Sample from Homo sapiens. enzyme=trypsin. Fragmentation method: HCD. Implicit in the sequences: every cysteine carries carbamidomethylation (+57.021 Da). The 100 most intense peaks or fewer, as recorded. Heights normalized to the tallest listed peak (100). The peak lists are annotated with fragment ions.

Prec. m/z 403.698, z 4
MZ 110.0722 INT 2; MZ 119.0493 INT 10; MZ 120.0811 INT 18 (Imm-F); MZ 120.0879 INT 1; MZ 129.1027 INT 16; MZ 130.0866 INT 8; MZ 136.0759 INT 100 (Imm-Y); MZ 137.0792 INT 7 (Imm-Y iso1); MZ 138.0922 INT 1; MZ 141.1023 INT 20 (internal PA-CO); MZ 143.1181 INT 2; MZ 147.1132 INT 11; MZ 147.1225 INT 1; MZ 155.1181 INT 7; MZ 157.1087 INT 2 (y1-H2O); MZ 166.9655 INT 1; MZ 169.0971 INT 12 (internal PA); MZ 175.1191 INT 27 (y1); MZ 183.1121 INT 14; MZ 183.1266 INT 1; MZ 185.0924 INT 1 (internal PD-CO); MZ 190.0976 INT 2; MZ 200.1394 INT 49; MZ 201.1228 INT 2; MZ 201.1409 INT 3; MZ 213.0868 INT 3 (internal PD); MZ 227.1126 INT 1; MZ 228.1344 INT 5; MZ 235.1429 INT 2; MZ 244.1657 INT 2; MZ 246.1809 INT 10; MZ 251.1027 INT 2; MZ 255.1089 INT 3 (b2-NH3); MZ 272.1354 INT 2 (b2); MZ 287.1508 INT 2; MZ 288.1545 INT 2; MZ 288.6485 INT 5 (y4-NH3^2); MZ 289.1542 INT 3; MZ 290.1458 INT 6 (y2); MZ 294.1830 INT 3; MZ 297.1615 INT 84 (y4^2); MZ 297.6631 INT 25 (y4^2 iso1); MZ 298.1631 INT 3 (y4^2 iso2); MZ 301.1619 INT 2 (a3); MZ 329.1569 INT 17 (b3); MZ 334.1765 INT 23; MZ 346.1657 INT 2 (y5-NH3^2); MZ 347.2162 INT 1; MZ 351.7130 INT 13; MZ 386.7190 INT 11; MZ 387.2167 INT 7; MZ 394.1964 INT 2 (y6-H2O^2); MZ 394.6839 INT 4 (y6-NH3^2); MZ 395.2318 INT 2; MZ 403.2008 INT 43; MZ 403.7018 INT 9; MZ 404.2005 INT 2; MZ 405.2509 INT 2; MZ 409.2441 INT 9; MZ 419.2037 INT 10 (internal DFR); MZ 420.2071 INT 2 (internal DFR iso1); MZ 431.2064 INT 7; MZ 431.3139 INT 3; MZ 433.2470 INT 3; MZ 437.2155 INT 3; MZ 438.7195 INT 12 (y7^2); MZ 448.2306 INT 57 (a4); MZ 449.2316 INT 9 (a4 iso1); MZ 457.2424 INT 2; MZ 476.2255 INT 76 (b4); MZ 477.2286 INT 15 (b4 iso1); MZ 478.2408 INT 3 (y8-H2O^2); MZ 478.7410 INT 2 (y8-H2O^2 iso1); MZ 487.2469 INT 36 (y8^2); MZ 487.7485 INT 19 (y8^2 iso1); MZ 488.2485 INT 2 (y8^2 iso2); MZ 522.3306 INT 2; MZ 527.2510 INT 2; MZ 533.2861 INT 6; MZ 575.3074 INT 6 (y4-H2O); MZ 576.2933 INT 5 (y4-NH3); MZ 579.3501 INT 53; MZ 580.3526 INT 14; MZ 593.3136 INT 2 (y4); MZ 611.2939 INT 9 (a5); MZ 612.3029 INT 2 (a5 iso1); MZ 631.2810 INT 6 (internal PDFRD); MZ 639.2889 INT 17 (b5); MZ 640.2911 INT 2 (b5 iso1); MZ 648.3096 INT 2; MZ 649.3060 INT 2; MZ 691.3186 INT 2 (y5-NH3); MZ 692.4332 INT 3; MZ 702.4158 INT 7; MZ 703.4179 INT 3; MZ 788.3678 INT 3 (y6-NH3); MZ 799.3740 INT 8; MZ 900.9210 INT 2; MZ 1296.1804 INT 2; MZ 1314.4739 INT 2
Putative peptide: RDGFYPAPDFRDR
Estimated probability: 0.99
Molecular formula: C72H102N22O21; Share of listed intensity explained: 61%; Bond coverage: 8 of 12; Neutral mass: 1610.763 Da